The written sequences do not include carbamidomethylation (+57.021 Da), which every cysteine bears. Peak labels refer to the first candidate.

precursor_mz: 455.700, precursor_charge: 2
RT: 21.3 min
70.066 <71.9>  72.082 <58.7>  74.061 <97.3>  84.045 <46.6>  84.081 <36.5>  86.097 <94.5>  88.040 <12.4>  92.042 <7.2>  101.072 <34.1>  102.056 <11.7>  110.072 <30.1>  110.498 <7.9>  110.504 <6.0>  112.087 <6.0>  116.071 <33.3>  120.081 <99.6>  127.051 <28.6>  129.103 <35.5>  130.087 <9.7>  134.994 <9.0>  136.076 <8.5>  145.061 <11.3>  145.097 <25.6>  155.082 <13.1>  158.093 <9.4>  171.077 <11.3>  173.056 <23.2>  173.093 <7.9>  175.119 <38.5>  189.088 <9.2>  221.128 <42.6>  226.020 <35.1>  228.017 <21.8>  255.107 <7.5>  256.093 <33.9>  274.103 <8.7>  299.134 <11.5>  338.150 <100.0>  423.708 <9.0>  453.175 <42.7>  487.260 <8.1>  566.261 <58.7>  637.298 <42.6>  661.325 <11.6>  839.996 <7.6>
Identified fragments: 175.119 = y1 +R | 338.150 = y2 +M(diox) | 453.175 = y3 +D | 566.261 = y4 +L | 637.298 = y5 +A | 173.056 = b2 +GD | 274.103 = b3 +T | 158.093 = y1-NH3 | 256.093 = b3-H2O | 145.061 = a2 | 74.061 = immonium T | 86.097 = immonium L/I | 88.040 = immonium D | 112.087 = immonium R-NH3
Leading candidate: GDTALDM(diox)R
Confidence: fairly high, 90%
Modified residues: dioxidation on M7 | Molecular formula: C34H59N11O16S | Calculated monoisotopic mass: 909.3862 Da | Intensity explained: 43% | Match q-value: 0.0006 | From protein: DNA repair protein RAD50 (RAD50, Q92878) | Location: 1191-1198 | Species: Homo sapiens | Precursor neutral mass: 909.385 Da | Order not shown by the fragments: G1-D2

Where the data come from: Sample organism: Homo sapiens. Recorded for this sample: strain: Flp-In T-REx HEK293; material: cell lysate; genotype: stable expression of EGFP-CALCOCO1; treatment: bait: EGFP-CALCOCO1; extract: GFP immunoprecipitate. Cleaved with trypsin. For these measurements the instrument was Q Exactive and fragmentation was done by HCD.